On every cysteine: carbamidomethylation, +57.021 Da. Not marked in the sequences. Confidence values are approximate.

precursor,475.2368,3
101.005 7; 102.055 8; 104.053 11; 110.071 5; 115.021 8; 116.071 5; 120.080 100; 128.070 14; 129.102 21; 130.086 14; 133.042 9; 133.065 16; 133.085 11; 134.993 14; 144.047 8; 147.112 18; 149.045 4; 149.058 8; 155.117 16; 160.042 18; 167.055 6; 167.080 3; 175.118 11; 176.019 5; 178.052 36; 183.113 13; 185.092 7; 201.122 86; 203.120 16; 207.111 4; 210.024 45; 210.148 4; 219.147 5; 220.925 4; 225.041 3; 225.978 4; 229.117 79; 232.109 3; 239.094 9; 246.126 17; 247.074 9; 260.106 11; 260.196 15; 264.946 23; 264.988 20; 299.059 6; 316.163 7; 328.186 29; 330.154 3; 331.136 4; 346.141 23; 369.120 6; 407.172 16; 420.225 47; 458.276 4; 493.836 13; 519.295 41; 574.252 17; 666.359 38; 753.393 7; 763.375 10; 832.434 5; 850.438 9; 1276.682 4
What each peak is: 120.080 = imm(F); 201.122 = a2; 229.117 = b2; 420.225 = y3; 519.295 = y4; 666.359 = y5; 328.186 = b3; 346.141 = internal VMD; 129.102 = y1-H2O; 147.112 = y1; 574.252 = b5; 407.172 = internal FVC; 260.196 = y2; 130.086 = y1-NH3; 260.106 = internal VC; 104.053 = imm(M); 850.438 = y7; 247.074 = internal MD; 133.042 = imm(C(cam)); 102.055 = imm(E); 185.092 = internal PS; 753.393 = y6; 832.434 = y7-H2O; 167.080 = internal PS-H2O; 232.109 = internal VC-CO
Possible sequences:
#1 VEVMDPSFVCLK (0.99)
PTMs: only the fixed ones
Molecular formula: C63H102N14O19S2
Calculated monoisotopic mass: 1422.6887 Da
Mass error: -0.1 ppm
Matched intensity: 60%
Backbone bonds with an ion: 9 of 11
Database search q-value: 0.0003
From protein: Prosaposin (PSAP, P07602)
Protein's organism: Homo sapiens
Neutral mass: 1422.689 Da

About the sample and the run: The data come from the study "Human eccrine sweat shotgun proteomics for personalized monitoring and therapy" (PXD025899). The sample was obtained from Homo sapiens. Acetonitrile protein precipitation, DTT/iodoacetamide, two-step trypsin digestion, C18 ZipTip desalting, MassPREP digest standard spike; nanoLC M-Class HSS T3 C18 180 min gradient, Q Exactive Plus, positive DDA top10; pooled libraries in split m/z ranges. Sample conditions: material: eccrine sweat; clinical group: healthy. The peptides come from proteins digested with trypsin. Recorded on Q Exactive Plus. Where isotope peaks gave a fragment's charge, it was converted to its singly charged m/z.